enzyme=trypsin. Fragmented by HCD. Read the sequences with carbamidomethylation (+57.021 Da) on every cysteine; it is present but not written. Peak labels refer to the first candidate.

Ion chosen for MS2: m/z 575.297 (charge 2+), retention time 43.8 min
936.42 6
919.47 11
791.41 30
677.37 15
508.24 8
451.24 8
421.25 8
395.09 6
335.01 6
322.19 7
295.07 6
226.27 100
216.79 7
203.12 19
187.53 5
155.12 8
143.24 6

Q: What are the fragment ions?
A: 322.19 -> y2 +FR, 421.25 -> y3 +V, 677.37 -> y6 +NAA, 791.41 -> y7 +N, 919.47 -> y8 +Q, 203.12 -> a2

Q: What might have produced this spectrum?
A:
* VMQNNAAVFR - very strong, 99%

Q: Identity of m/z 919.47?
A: The signal at m/z 919.47 corresponds to y8, namely the last 8 residues (QNNAAVFR), charge 1+.